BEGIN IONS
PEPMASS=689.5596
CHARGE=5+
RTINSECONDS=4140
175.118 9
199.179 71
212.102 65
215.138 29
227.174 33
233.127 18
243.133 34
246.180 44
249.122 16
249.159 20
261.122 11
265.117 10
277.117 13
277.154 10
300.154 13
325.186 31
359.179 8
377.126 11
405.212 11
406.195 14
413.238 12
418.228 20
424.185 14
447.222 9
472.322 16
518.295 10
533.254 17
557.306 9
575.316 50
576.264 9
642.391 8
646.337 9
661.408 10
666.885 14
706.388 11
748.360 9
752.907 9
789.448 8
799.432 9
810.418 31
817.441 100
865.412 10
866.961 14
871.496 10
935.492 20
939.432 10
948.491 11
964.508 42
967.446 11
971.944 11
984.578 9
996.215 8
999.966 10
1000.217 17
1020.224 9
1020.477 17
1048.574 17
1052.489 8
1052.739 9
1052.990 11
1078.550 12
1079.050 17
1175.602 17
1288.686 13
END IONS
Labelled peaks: y1 +R (175.12), y4 +AII (472.32), y6 +SM(ox) (706.39), y8 +TQ (935.49), y9 +L (1048.57), y11++ +VK(cam) (666.89), y13++ +GD (752.91), y14++ +D (810.42), y15++ +I (866.96), y16++ +Y (948.49), y18++ +PY (1078.55), b3 +KFE (405.21), b4 +L (518.30), b5 +G (575.32), b7 +LE (817.44), b8 +F (964.51), b10 +PN (1175.60), b11 +L (1288.69), y6-CH4SO (642.39), y8-CH4SO (871.50), y9-CH4SO (984.58), b5-H2O (557.31), b7-H2O (799.43), a7 (789.45), ELG internal (300.15), PNL internal (325.19), ELGL internal (413.24), PYY internal (424.19), FELG internal (447.22), PNLPYY internal (748.36), y18++ M+1 (1079.05)
Rank 1: KFELGLEFPNLPYYIDGDVK(cam)LTQSM(ox)AIIR
Probability correct: 0.70
Not ruled out: none

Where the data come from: The sample analysed here came from Mus musculus. The proteins were cleaved with trypsin. Instrument: Orbitrap Fusion Lumos, HCD.